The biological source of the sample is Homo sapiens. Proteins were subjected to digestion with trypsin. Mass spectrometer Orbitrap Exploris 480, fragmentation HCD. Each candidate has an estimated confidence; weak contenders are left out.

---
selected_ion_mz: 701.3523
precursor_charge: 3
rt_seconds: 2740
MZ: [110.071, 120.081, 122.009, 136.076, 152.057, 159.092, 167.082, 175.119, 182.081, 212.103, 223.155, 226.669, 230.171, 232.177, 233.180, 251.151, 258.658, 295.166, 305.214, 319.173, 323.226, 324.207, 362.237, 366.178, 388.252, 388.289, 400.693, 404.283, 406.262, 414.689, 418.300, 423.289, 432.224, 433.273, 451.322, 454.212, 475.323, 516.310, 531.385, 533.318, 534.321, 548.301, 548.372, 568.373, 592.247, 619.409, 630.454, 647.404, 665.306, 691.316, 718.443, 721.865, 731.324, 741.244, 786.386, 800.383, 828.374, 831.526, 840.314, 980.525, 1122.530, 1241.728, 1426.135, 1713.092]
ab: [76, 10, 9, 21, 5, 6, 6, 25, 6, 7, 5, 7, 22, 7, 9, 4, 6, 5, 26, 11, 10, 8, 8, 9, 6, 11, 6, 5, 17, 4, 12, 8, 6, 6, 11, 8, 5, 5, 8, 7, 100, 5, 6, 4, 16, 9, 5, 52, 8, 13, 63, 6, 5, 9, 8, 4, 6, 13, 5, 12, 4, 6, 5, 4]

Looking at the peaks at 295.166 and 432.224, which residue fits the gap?
The spacing comes out at 137.058. That corresponds to histidine (H), residue mass 137.059.

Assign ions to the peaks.
182.081 (y1), 295.166 (y2), 432.224 (y3), 1122.530 (y9), 406.262 (b1), 534.321 (b2), 647.404 (b3), 718.443 (b4), 831.526 (b5), 980.525 (b6), 721.865 (b10(2+)), 786.386 (b11(2+)), 516.310 (b2-18), 619.409 (a3), 212.103 (internal-PN), 223.155 (internal-HI-28), 251.151 (internal-HI), 366.178 (internal-HEV), 592.247 (internal-PNNHE), 691.316 (internal-PNNHEV), 110.071 (imm H), 136.076 (imm Y), 305.214 (cleaved tag)

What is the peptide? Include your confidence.
[TMTpro]-TQIAIC[Methylthio]PNNHEVHIY, probability 99%

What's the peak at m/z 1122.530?
The peak at m/z 1122.530 is y9: the last 9 residues (PNNHEVHIY), charge 1+.